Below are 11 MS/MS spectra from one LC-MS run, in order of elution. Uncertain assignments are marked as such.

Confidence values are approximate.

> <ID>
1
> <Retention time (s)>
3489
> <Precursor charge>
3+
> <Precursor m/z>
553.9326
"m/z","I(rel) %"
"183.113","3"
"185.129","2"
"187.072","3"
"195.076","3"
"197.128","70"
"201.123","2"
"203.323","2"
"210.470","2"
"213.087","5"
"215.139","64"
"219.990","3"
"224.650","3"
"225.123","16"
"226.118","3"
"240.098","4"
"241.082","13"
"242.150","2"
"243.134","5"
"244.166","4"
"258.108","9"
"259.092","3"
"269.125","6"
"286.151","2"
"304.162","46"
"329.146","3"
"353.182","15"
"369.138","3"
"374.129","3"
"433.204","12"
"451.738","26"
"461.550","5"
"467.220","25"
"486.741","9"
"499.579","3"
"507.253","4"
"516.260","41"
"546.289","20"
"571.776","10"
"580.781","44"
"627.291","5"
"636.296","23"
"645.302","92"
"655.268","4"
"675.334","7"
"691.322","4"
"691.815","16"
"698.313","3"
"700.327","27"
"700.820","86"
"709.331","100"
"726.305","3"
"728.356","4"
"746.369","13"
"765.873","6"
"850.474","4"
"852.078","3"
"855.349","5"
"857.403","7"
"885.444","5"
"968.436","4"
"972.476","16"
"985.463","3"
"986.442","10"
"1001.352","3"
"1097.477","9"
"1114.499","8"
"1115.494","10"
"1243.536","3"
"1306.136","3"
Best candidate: EIQEEERAELEER (near certain)
Calculated monoisotopic mass: 1658.7748 Da | Protein match: DNA-directed RNA polymerase subunit omega (CT0248, Q8KFS4)
Fragment matches: y11^2 709.331; y10^2 645.302; y11-NH3^2 700.820; a2 215.139; y2 304.162; y9^2 580.781; y8^2 516.260; y11-H2O^2 700.327; y7^2 451.738; y10-H2O^2 636.296; y4 546.289; b2-H2O 225.123; b3-H2O 353.182; internal EE-H2O 241.082; y6 746.369; y3 433.204; y9-H2O^2 571.776; b9 13C 1115.494; internal QE 258.108; b9-NH3 1097.477; b9 1114.499; y5 675.334; y12^2 765.873; b2 243.134; y7-NH3 885.444; b8-NH3 968.436; y8-H2O^2 507.253; internal QE-H2O 240.098; y6-H2O 728.356; b8 985.463; internal EE 259.092; y2-H2O 286.151; internal IQ 242.150

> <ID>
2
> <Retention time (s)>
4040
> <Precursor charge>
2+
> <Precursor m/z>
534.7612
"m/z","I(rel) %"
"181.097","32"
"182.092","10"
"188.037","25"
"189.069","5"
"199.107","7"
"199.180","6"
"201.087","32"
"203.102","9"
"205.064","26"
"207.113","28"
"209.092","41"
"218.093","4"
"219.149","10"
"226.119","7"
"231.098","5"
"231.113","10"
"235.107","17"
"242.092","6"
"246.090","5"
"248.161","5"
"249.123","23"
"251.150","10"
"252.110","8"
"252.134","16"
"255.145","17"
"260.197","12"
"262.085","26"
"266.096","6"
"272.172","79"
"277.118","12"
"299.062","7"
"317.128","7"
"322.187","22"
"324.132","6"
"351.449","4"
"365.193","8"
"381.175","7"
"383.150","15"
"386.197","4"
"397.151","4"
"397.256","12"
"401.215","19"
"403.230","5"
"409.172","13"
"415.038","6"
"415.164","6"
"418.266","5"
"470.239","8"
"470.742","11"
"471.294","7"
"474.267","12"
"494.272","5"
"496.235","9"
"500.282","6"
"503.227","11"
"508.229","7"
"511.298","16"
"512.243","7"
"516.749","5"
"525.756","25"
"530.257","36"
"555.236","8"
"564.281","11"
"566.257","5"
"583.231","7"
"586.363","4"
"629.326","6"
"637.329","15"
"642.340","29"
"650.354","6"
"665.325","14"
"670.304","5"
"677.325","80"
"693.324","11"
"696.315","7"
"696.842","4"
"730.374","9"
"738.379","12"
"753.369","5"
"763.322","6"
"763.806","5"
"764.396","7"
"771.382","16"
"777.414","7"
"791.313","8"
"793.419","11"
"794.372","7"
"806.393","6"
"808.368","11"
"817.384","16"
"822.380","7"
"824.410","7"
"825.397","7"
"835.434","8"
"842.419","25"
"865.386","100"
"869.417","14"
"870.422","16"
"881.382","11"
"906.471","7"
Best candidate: QAMTYAIDR (very likely)
Calculated monoisotopic mass: 1067.5070 Da | Protein match: Peptide ABC transporter, periplasmic peptide-binding protein, putative (CT1420, Q8KCJ8)
Fragment matches: prec-H2O^2 525.756; y5 637.329; y7 869.417; y4 474.267; y6 738.379; b2-H2O 182.092; b4-NH3 415.164; y3 403.230

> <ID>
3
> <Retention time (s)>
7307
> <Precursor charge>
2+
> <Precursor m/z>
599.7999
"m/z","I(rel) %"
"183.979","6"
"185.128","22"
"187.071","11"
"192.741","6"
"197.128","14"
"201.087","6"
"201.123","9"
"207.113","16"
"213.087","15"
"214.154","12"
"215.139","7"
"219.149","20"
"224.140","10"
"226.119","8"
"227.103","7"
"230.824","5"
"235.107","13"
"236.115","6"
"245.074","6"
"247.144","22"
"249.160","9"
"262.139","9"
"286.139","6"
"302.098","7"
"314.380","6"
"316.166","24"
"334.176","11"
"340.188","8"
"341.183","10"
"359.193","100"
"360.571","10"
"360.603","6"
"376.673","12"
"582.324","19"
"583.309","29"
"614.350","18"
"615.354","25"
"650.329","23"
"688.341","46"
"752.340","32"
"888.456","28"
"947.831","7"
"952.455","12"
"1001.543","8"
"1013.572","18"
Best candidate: VFSIPAM[+15.9949]FDR (very likely)
Calculated monoisotopic mass: 1197.5852 Da | Protein match: Endonuclease/exonuclease/phosphatase domain-containing protein (CT0957, Q8KDT7)
Fragment matches: y6-CH4SO 688.341; y6 752.340; y8-CH4SO 888.456; b6 615.354; b3-H2O 316.166; b2 247.144; a2 219.149; y8 952.455; y6^2 376.673; b3 334.176

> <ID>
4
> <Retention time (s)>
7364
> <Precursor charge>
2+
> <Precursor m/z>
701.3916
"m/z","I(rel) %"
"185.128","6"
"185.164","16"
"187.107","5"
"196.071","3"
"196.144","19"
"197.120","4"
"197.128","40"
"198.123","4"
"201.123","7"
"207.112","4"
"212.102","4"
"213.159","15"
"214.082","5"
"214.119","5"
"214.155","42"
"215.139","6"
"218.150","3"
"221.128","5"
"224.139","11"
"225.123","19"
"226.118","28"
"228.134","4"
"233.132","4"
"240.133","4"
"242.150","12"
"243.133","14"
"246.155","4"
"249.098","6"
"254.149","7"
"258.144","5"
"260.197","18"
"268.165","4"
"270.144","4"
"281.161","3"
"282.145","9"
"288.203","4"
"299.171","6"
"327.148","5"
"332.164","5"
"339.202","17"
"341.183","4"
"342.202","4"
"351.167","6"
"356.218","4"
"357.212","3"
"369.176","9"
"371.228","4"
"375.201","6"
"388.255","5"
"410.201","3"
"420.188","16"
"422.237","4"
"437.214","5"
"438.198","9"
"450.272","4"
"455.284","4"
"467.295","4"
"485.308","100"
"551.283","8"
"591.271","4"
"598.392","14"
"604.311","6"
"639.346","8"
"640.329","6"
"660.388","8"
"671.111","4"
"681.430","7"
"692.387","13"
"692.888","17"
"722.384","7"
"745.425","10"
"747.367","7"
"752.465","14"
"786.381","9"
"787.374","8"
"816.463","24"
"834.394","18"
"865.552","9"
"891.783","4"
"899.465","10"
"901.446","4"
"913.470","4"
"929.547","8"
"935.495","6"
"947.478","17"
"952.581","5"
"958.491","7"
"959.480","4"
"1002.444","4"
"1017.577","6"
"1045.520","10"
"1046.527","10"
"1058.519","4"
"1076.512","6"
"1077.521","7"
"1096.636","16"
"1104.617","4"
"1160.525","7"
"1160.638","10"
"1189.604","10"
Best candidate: QLGSSLAM[+15.9949]IPQLK (near certain)
Calculated monoisotopic mass: 1400.7697 Da | Protein match: DNA mismatch repair protein MutS (mutS, Q8KCC0)
Fragment matches: y4 485.308; a2 214.155; y7 816.463; b2-NH3 225.123; y2 260.197; prec-H2O^2 13C 692.888; internal IPQ 339.202; y11-CH4SO 1096.636; y5 598.392; y7-CH4SO 752.465; prec-H2O^2 692.387; b2 242.150; b2-H2O 224.139; y11 1160.638; y6 745.425; b9-H2O 899.465; b4-NH3 369.176; b3-NH3 282.145; y8-CH4SO 865.552; b8-H2O 786.381; y8 929.547; b7-H2O 639.346; y6-CH4SO 681.430; b7-NH3 640.329; b3 299.171; internal LGS 258.144; y3 388.255; internal LAM[+15.9949] 332.164; y9-CH4SO 952.581; internal LGS-H2O 240.133; y3-NH3 371.228; y4-H2O 467.295; b3-H2O 281.161

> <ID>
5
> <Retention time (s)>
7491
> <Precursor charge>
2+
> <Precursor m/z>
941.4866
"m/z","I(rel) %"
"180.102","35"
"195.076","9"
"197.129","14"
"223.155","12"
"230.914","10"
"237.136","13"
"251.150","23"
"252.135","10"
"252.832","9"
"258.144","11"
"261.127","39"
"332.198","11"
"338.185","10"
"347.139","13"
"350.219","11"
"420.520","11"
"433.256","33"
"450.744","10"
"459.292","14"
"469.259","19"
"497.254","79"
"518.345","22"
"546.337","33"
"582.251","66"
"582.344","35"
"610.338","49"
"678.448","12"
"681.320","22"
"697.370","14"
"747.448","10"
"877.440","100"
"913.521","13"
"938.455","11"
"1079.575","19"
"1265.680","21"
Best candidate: LM[+15.9949]EGAVSVSYAAVELAQK (toss-up)
Fragment matches: b2 261.127; y12 1265.680; y10 1079.575; y4 459.292; b2-CH4SO 197.129; y2-NH3 258.144

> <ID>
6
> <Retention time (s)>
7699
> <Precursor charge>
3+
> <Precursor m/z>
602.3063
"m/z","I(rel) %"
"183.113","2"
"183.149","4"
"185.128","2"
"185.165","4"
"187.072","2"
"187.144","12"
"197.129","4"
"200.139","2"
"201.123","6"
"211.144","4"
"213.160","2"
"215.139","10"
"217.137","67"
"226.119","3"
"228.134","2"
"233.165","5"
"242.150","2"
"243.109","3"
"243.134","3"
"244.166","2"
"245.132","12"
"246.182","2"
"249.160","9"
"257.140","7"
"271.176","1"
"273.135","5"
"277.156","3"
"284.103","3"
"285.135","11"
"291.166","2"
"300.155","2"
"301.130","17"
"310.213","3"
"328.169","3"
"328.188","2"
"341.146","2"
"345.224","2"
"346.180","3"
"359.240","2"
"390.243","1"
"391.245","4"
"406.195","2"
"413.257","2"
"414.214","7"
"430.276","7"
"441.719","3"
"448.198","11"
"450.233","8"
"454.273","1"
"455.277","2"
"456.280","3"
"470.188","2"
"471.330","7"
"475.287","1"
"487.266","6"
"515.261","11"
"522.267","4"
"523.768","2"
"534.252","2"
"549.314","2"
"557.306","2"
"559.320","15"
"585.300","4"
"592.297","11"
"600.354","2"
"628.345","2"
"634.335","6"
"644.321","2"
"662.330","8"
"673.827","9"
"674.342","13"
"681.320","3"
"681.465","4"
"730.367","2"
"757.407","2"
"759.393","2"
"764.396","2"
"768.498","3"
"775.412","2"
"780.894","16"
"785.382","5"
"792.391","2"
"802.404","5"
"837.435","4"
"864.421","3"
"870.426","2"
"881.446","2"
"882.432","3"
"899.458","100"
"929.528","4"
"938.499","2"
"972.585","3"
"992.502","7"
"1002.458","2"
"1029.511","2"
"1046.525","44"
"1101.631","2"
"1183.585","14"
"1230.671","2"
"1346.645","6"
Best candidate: MLTIYHFPQDEAALR (near certain)
Calculated monoisotopic mass: 1803.8978 Da | Protein match: Histidinol dehydrogenase (hisD, Q8KEY6)
Fragment matches: y8 899.458; a2 217.137; y9 1046.525; internal YH 301.130; y13^2 780.894; y5 559.320; y10 1183.585; y6 674.342; internal LT-CO 187.144; b2 245.132; internal TIYH 515.261; internal YHF 448.198; y10^2 592.297; internal HF 285.135; internal LT 215.139; y11^2 673.827; y8^2 450.233; internal HF-CO 257.140; y4 430.276; internal IYH 414.214; y11 1346.645; y7 802.404; internal YH-CO 273.135; y7-NH3 785.382; internal LT-H2O 197.129; y14^2 837.435; b3 346.180; internal PQ 226.119; y8-NH3 882.432; b3-H2O 328.169; y8-NH3^2 441.719; y3 359.240; y8-H2O 881.446; y9^2 523.768; y12^2 730.367; internal AL 185.128; internal PQDE 470.188; internal PQD 341.146; b6 759.393; y2-NH3 271.176
Looks chimeric with: YLGEIEEGFSPLPVKK (3+, m/z 602.66): b2 277.156; y4 471.330; y6 681.465; y7 768.498; y9 972.585; y10 1101.631; y11 1230.671

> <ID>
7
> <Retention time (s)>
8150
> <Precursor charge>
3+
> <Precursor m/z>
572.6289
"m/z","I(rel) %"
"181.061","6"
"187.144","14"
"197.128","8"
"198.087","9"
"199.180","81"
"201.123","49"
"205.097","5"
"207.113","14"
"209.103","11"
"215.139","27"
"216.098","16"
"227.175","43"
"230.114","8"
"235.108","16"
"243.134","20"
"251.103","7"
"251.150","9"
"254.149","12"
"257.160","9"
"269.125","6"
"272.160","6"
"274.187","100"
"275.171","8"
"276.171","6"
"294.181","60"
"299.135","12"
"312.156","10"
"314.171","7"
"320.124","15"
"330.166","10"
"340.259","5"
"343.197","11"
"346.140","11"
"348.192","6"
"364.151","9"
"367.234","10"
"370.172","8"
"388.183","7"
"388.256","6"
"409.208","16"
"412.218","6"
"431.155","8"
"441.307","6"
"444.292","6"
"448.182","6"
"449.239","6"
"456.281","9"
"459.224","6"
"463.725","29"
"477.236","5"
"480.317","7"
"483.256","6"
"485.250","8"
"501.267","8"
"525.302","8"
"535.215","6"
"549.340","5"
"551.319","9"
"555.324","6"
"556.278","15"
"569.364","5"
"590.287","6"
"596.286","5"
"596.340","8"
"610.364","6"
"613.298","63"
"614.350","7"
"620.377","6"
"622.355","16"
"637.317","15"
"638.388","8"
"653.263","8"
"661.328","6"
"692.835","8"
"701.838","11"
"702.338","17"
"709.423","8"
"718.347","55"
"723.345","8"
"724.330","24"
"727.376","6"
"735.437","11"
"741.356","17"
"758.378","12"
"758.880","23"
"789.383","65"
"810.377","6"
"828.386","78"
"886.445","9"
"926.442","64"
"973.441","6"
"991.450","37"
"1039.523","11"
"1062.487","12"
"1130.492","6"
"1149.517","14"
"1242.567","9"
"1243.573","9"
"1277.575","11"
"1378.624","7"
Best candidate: SIIESFIHAGASNDVR (near certain)
Calculated monoisotopic mass: 1714.8638 Da | Protein match: CTP synthase (pyrG, P59040)
Fragment matches: y2 274.187; y8 789.383; y9 926.442; y7 718.347; b2 201.123; y9^2 463.725; y13^2 13C 702.338; internal GAS 216.098; y12^2 637.317; y14^2 758.378; y10 1039.523; y13^2 701.838; internal ESF-H2O 346.140; internal IES-H2O 312.156; internal IES 330.166; internal GAS-H2O 198.087; y2-NH3 257.160; internal ESF 364.151; y13-H2O^2 692.835; y4-H2O 485.250; y5 590.287; y6 661.328; internal SFI 348.192; internal IESF 477.236

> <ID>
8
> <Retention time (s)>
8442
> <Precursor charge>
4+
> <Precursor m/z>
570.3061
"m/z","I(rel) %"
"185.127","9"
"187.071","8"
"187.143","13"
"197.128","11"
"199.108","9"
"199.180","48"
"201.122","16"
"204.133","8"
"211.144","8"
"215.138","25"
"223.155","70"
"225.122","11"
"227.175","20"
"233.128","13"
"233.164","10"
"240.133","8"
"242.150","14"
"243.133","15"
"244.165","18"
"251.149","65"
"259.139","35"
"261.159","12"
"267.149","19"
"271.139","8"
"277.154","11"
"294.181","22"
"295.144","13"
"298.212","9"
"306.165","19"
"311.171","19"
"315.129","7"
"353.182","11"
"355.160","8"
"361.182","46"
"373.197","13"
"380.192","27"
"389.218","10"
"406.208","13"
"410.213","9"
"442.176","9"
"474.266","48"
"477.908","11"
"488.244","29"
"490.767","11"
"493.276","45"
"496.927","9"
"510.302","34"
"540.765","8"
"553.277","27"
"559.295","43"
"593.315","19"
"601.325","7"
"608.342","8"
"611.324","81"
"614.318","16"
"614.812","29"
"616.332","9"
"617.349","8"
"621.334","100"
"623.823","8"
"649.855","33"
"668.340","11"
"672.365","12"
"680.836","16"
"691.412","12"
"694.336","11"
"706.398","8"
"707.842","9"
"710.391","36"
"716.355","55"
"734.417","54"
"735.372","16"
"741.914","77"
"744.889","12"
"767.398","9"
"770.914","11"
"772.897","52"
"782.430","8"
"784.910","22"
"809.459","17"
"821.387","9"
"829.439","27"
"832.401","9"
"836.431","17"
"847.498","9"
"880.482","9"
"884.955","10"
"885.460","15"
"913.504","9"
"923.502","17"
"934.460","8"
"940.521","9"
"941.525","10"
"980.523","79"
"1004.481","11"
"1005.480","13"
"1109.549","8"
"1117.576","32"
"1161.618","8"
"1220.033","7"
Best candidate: HIEIQILADQHGNVVHLGER (near certain)
Calculated monoisotopic mass: 2277.1978 Da | Protein match: Biotin carboxylase (accC, Q8KG13)
Fragment matches: b5 621.334; y5 611.324; y9 980.523; a2 223.155; b2 251.149; y13^2 716.355; b6 734.417; y14^2 772.897; internal IL-CO 199.180; y4 474.266; y3 361.182; b4 493.276; y10^2 559.295; y6 710.391; y10 1117.576; y11-NH3^2 614.812; b3 380.192; y15^2 829.439; internal IE-CO 215.138; b14^2 784.910; internal IL 227.175; b5^2 311.171; y5-H2O 593.315; y5^2 306.165; y8 923.502; y7 809.459; y12^2 680.836; y11-H2O^2 614.318; b13^2 735.372; y16-NH3^2 13C 885.460; internal IE 243.133; internal IQ 242.150; y10^3 373.197; y9^2 490.767; internal IE-H2O 225.122; y13^3 477.908; y16-NH3^2 884.955; internal LA 185.127; y13-NH3^2 707.842; internal ILA 298.212; b7 847.498; internal AD 187.071; internal GNV 271.139; b10 1161.618; internal ADQ 315.129

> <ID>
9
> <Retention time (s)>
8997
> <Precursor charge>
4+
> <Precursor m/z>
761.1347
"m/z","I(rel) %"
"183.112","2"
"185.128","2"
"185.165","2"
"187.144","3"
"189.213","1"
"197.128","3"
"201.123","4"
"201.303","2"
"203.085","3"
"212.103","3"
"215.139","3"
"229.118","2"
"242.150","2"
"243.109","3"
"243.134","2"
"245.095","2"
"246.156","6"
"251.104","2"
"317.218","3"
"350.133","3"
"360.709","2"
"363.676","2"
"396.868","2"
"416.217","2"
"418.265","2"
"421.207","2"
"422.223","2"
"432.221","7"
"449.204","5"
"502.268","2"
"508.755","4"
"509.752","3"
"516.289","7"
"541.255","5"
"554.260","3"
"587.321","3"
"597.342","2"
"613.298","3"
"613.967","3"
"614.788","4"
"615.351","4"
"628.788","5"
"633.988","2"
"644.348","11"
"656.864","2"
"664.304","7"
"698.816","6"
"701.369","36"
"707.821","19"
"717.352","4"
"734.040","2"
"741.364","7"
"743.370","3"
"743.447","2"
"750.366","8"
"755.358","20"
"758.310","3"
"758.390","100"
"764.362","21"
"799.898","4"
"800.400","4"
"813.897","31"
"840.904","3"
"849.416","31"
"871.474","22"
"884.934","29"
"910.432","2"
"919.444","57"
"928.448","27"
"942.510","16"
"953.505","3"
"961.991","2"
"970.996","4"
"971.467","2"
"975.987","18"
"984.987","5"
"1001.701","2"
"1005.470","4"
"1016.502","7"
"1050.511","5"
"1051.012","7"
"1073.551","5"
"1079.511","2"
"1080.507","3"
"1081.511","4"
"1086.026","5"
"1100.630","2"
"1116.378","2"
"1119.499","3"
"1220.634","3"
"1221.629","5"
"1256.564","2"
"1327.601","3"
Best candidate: GEYVVADRDNHASLVAASIMAIGGGANQVR (near certain)
Calculated monoisotopic mass: 3040.5149 Da | Protein match: 8-amino-7-oxononanoate synthase (bioF-1, Q8KB43)
Fragment matches: y8 758.390; b18-H2O^2 919.444; y7 701.369; b16^2 849.416; b15^2 813.897; b17^2 884.934; b18^2 928.448; y9 871.474; b14^2 764.362; b14-H2O^2 755.358; b13^2 707.821; b19-H2O^2 975.987; y10 942.510; y6 644.348; b12^2 664.304; y4 516.289; b20^2 13C 1051.012; y8-NH3 741.364; b13-H2O^2 698.816; b20^2 1050.511; y11 1073.551; b19^2 984.987; b4 449.204; b11^2 628.788; b21^2 1086.026; b9 1005.470; internal SL 201.123; y20-NH3^2 953.505; b16-NH3^2 840.904; b10 1119.499; internal MA 203.085; b12 1327.601; b3 350.133; internal NQ 243.109; y5 587.321; b11 1256.564; internal AI 185.128; internal SL-H2O 183.112; internal VAA 242.150; a4 421.207

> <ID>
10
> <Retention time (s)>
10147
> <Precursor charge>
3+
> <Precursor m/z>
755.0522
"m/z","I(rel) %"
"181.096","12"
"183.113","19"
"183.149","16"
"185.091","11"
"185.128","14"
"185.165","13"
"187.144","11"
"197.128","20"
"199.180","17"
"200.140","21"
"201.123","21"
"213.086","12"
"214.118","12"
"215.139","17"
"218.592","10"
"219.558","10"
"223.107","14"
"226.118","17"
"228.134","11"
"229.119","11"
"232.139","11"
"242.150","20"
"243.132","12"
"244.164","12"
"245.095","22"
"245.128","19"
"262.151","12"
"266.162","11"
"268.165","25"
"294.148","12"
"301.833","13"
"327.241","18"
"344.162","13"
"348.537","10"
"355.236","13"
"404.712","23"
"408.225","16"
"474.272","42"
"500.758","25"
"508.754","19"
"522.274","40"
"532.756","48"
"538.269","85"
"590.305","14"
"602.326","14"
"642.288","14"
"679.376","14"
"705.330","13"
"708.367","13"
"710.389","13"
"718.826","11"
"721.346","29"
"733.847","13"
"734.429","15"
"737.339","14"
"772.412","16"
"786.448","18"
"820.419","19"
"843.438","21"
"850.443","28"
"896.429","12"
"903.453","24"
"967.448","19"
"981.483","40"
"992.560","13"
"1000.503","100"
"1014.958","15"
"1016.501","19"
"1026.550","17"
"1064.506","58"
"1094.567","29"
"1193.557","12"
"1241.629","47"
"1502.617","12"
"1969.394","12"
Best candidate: LAGLLNNM[+15.9949]VASVPM[+15.9949]VMNAVMR (very likely)
Calculated monoisotopic mass: 2262.1357 Da | Protein match: Large ribosomal subunit protein uL10 (rplJ, Q8KG17)
Fragment matches: y9-CH4SO 1000.503; y9 1064.506; y9^2 532.756; y6 721.346; y9-CH4SO^2 500.758; y8-CH4SO 903.453; b8 843.438; b3 242.150; y8 967.448; y7 820.419; a4 327.241; b7-NH3 679.376; b2 185.128; y5 590.305; b4 355.236

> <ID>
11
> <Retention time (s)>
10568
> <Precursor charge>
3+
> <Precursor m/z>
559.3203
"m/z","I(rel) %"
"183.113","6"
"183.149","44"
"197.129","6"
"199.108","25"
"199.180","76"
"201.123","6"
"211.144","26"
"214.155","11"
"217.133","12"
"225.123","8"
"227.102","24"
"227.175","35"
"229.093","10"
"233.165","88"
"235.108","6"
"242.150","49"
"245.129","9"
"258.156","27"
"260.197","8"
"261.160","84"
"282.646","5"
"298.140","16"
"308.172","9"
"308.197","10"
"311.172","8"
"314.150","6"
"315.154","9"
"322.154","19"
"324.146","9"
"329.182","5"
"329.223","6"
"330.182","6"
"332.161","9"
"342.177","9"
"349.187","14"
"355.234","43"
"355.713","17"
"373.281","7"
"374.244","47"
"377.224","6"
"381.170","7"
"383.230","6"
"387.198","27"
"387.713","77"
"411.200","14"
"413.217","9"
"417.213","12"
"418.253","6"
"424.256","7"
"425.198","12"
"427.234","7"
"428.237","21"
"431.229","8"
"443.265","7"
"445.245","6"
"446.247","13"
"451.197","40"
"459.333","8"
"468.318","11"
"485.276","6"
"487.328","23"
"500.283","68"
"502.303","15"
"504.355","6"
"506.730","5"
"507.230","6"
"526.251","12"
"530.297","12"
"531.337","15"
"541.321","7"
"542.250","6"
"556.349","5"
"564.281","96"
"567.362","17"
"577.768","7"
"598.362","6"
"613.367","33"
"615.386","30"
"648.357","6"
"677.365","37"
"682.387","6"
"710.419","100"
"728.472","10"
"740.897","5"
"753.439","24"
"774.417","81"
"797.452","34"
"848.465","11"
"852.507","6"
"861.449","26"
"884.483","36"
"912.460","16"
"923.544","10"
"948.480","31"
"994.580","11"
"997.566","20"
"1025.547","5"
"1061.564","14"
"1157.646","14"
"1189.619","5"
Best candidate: FLIIQLSSPLLEM[+15.9949]R (near certain)
Calculated monoisotopic mass: 1674.9379 Da | Protein match: Small ribosomal subunit protein bS6 (rpsF, Q8KAM1)
Fragment matches: y6-CH4SO 710.419; y4 564.281; a2 233.165; b2 261.160; y6 774.417; y6^2 387.713; y4-CH4SO 500.283; b3 374.244; internal IIQ 355.234; y3 451.197; y5 677.365; y8-CH4SO 884.483; y7-CH4SO 797.452; y5-CH4SO 613.367; y8 948.480; b5 615.386; y3-CH4SO 387.198; y2-CH4SO 258.156; y7 861.449; b4 487.328; y9-CH4SO 997.566; y2 322.154; y6-CH4SO^2 355.713; y9 1061.564; internal LIIQ 468.318; b6 728.472; y7^2 431.229; a4 459.333; internal QLS-H2O 311.172; y5-H2O^2 330.182; b5-NH3 598.362; y4^2 282.646; internal QLS 329.182; y10 1189.619
Looks chimeric with: ILPEAIDWHYAAVWGHLLK (4+, m/z 558.81): b2 227.175; y2 260.197; y3 373.281; y5 567.362; y6 753.439; y7 852.507; y8 923.544; y9 994.580; y10 1157.646

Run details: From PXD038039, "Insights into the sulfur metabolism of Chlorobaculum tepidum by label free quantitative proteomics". The sample under study is from Chlorobaculum tepidum TLS. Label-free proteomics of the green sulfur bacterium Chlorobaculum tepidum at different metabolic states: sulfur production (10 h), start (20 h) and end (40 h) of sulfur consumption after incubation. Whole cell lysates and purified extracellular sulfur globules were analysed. Protein digestion was performed with trypsin. Ion dissociation was performed by HCD.